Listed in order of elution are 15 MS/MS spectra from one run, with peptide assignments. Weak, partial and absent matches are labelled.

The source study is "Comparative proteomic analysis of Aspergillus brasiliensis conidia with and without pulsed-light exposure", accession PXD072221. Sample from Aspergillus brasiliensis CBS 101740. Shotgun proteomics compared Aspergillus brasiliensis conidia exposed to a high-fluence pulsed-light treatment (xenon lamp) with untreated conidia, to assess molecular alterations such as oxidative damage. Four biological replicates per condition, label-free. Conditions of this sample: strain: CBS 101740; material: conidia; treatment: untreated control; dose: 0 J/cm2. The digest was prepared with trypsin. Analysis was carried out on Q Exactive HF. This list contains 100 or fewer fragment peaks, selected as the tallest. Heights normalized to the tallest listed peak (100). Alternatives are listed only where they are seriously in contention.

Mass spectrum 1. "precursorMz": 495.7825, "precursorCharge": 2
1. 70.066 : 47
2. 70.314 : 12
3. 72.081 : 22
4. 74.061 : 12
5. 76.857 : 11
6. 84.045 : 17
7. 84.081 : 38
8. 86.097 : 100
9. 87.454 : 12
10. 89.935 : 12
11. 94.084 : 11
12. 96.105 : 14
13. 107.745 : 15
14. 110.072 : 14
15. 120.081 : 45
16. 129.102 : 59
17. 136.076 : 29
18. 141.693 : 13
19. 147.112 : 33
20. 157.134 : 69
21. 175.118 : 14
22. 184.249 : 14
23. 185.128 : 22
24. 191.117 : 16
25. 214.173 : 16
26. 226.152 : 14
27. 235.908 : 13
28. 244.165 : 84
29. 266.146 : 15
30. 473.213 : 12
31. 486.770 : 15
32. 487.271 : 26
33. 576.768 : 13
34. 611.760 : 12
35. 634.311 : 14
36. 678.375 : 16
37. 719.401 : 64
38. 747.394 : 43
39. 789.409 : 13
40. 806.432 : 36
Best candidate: ALQEGLLPK with a sodium ion in place of a proton (+21.982 Da) (unlocalised) (high, 90%)
Species: Aspergillus brasiliensis | Precursor neutral mass: 989.550 Da
Peak identities: L/I immonium 86.097, y(2) 244.165, a(2) 157.134, a(7) 719.401, y(1)-18 129.102, P immonium 70.066, b(7) 747.394, K-17 immonium 84.081, y(7) 806.432, y(1) 147.112, precursor-17(2+) 487.271, b(2) 185.128, Q-17 immonium 84.045, y(6) 678.375, precursor-18(2+) 486.770, b(6) 634.311, y(2)-18 226.152, y(7)-17 789.409

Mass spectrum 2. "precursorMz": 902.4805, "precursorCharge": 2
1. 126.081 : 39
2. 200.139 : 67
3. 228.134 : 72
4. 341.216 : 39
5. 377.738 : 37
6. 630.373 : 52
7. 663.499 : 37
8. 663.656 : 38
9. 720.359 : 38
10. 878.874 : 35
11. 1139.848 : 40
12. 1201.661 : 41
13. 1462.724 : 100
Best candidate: NLLTC(cam)ASQTAIAAANRK isolated at M+1 (high, 90%)
Explained intensity: 58% | Species: Aspergillus brasiliensis | Precursor neutral mass: 1802.946 Da (M+1 peak) | Residues whose order the peaks leave open: N1-L2, T4-C5, A6-I11, A12-K17
Peak identities: y(14) 1462.724, b(2) 228.134, a(2) 200.139, y(6) 630.373, y(12) 1201.661, b(3) 341.216

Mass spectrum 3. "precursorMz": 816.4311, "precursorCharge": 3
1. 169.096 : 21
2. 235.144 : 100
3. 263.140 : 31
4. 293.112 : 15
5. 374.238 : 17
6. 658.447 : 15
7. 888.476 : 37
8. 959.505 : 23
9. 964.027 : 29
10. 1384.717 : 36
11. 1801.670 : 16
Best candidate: VYEEWNLKGTGPLATNGIEAGVK isolated at M+1 (low, 55%)
Precursor neutral mass: 2446.271 Da (M+1 peak)
Peak identities: a(2) 235.144, y(9) 888.476, y(15) 1384.717, b(2) 263.140, y(10) 959.505, y(4) 374.238, internal YE 293.112

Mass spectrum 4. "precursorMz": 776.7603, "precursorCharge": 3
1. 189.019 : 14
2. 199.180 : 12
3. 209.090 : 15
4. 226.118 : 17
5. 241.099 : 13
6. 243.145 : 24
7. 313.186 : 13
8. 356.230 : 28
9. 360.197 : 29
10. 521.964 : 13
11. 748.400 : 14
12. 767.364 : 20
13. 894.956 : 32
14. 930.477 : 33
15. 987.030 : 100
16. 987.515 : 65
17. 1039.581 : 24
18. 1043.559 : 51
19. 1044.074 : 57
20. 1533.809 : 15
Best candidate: NKIIAATIENAQPILQIDNAR, carrying a sodium ion in place of a proton (+21.982 Da) at an undetermined site (low, 40%)
Precursor neutral mass: 2327.259 Da
Peak identities: y(18)(2+) 987.030, y(19)(2+) 1043.559, y(17)(2+) 930.477, y(16)(2+) 894.956, y(3) 360.197, b(3) 356.230, y(9) 1039.581, b(2) 243.145, b(2)-17 226.118

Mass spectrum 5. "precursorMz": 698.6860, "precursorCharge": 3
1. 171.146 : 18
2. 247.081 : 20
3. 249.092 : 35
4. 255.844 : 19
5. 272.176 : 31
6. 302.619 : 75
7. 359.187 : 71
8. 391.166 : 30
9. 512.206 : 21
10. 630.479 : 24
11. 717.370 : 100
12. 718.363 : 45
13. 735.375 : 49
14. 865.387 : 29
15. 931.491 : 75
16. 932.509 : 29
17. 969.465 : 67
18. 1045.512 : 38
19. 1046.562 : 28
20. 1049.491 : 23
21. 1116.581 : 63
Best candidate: M(ox)TAAVGGNFIANPVW(ox)STLGR (very low, 35%)
Precursor neutral mass: 2093.036 Da
Peak identities: y(6)-18 717.370, y(8) 931.491, y(6)-18(2+) 359.187, y(10) 1116.581, y(6) 735.375, y(6)-17 718.363, b(2) 249.092, b(4) 391.166, b(9) 865.387, b(11) 1049.491

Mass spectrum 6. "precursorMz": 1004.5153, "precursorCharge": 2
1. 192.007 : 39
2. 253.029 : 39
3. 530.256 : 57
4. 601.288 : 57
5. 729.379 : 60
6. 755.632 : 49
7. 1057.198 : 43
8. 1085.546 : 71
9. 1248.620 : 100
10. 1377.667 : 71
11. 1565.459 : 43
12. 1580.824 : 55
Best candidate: GLAQFLEYGAIDKAPEER isolated at M+1 (high, 90%)
Explained intensity: 61% | Species: Aspergillus brasiliensis | Precursor neutral mass: 2007.016 Da (M+1 peak) | Residues whose order the peaks leave open: G1-L6, G9-D12, P15-R18
Peak identities: y(11) 1248.620, y(12) 1377.667, y(10) 1085.546, y(6) 729.379, y(5) 601.288, y(4) 530.256

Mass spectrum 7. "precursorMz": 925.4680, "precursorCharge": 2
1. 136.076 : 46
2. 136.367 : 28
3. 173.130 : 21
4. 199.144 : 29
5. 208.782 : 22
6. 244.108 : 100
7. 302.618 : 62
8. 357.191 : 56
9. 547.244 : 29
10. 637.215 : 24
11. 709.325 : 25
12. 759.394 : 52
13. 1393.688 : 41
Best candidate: GWIVPAYTMAPNSNSLK isolated at M+1 (high, 90%)
Explained intensity: 55% | Species: Aspergillus brasiliensis | Precursor neutral mass: 1848.921 Da (M+1 peak) | Residues whose order the peaks leave open: G1-W2, P5-A10, P11-K17
Peak identities: b(2) 244.108, b(3) 357.191, y(7) 759.394, Y immonium 136.076, y(13) 1393.688

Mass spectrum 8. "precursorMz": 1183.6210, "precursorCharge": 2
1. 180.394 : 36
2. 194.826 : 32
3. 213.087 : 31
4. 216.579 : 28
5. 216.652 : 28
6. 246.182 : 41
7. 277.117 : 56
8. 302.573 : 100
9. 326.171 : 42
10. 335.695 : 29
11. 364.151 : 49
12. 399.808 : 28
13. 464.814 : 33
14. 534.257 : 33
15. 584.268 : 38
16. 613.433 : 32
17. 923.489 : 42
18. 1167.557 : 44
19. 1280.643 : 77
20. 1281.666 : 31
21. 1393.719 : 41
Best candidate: AVFESPDILLLDEPTNHLDVK isolated at M+1 (high, 90%)
Explained intensity: 42% | Species: Aspergillus brasiliensis | Precursor neutral mass: 2365.227 Da (M+1 peak) | Residues whose order the peaks leave open: A1-S5, P6-L9, D12-E13, P14-D19, V20-K21
Peak identities: y(11) 1280.643, internal FES 364.151, y(10) 1167.557, internal PDI 326.171, y(8) 923.489, y(12) 1393.719, y(2) 246.182, b(5) 534.257

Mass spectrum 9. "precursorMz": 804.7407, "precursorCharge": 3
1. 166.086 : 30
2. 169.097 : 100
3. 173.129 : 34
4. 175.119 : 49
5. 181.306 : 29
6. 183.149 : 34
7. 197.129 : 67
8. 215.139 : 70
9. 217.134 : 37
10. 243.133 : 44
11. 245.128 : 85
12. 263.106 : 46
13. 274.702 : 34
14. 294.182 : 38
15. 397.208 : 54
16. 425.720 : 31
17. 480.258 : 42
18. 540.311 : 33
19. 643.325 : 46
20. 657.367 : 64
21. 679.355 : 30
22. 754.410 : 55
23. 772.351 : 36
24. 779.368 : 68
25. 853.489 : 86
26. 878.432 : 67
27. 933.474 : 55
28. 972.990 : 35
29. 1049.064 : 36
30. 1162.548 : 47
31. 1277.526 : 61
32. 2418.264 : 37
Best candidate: GQKPVPFVPALDENFEYWFK isolated at M+1 (high, 90%)
Explained intensity: 24% | Species: Aspergillus brasiliensis | Precursor neutral mass: 2411.200 Da (M+1 peak) | Residues whose order the peaks leave open: G1-F7, P9-L11, D12-E16, F19-K20
Peak identities: b(8) 853.489, y(9) 1277.526, b(7) 754.410, internal PALD 397.208, y(4) 643.325, y(3) 480.258, y(2) 294.182

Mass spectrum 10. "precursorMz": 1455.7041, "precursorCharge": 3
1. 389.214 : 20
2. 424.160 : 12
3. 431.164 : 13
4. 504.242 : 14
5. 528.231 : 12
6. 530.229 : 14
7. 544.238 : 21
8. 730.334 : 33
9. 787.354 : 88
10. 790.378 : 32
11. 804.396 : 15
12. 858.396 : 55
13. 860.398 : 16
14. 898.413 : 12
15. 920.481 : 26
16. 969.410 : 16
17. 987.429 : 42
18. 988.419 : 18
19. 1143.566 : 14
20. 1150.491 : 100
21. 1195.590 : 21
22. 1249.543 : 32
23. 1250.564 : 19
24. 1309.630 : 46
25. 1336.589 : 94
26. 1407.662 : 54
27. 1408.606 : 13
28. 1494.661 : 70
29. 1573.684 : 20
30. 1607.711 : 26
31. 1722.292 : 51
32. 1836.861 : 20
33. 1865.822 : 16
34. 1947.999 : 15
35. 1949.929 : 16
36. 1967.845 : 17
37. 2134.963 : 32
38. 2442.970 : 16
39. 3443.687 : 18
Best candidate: LFINGEFVPSISGSKFDLYNPATEELSASVYEAGPEDVDR isolated at M+2 (high, 90%)
Explained intensity: 66% | Species: Aspergillus brasiliensis | Precursor neutral mass: 4364.090 Da (M+2 peak) | Residues whose order the peaks leave open: L1-V8, P9-I11, S12-N20, P21-T23, E24-L26, S27-A28, P35-E36, V38-R40
Peak identities: y(10) 1150.491, y(12) 1336.589, y(7) 787.354, y(14) 1494.661, y(8) 858.396, y(32)(2+) 1722.292, y(9) 987.429, y(6) 730.334, y(20) 2134.963, y(11) 1249.543, b(8) 920.481, y(3) 389.214, y(29)(2+) 1573.684, y(34)-17(2+) 1836.861, y(9)-18 969.410, y(16)-17(2+) 860.398, y(17) 1865.822, b(7)-17 804.396, y(4) 504.242, internal PATEE 528.231

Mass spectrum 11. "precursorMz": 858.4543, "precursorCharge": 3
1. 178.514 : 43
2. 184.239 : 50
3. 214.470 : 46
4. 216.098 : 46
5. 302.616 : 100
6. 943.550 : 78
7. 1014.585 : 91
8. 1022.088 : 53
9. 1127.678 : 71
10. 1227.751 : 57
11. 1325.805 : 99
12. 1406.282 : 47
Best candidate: SQDAEVGDGTTSVVVLAGEILKEVR isolated at M+1 (low, 60%)
Precursor neutral mass: 2572.341 Da (M+1 peak)
Peak identities: y(12) 1325.805, y(9) 1014.585, y(8) 943.550, y(10) 1127.678, b(2) 216.098

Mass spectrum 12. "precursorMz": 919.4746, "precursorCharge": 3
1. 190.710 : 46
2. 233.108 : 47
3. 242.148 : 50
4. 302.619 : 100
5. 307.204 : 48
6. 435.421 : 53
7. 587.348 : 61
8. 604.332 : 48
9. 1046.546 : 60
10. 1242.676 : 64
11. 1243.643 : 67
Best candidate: IQNDPEIM(ox)SILQDPVMQSILQQAK isolated at M+1 (low, 45%)
Precursor neutral mass: 2755.402 Da (M+1 peak)
Peak identities: y(11) 1242.676, y(5) 587.348, y(9) 1046.546, b(2) 242.148

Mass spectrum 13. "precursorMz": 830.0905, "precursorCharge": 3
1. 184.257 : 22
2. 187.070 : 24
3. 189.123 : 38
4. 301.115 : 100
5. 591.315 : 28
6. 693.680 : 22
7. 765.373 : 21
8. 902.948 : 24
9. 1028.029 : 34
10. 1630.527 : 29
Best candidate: GENLPPAPIDGSVDKWFFISGAAV isolated at M+1 (low, 60%)
Precursor neutral mass: 2487.250 Da (M+1 peak)
Peak identities: b(3) 301.115, y(2) 189.123, internal PPAPID 591.315, b(2) 187.070

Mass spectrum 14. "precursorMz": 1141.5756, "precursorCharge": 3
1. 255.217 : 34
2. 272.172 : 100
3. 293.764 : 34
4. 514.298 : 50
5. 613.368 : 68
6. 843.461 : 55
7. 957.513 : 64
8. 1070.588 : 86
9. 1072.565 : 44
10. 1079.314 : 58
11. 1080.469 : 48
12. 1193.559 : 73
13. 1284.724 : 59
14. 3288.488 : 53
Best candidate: DGQPVSPFHDIPLYAN(deam)EQQTILNMVVEIPR isolated at M+1 (low, 55%) or DGQPVSPFHDIPLYANEQQ(deam)TILNMVVEIPR isolated at M+1 (very low, 10%) or DGQPVSPFHDIPLYANEQ(deam)QTILNMVVEIPR isolated at M+1 (very low, 10%) or DGQPVSPFHDIPLYANEQQTILNMVVEIPR isolated at M+2 (very low, 10%)
A deamidated peptide is hard to tell from a heavier isotope of the unmodified one.
Species: Aspergillus brasiliensis | Precursor neutral mass: 3421.705 Da (M+1 peak)
Peak identities (first sequence): y(2) 272.172, y(9) 1070.588, b(11) 1193.559, y(5) 613.368, y(8) 957.513, y(11) 1284.724, y(7) 843.461, y(4) 514.298, b(10) 1080.469

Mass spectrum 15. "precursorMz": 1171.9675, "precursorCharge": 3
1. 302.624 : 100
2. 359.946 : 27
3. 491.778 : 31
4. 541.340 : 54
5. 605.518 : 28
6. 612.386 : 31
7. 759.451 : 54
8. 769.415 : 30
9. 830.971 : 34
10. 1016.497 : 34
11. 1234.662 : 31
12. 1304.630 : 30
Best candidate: ASSAETQDLLLLDVVPLSLGVAM(ox)EGNIFAPVVAR isolated at M+2 (low, 60%)
Precursor neutral mass: 3512.881 Da (M+2 peak)
Peak identities: y(7) 759.451, y(5) 541.340, b(10) 1016.497, y(6) 612.386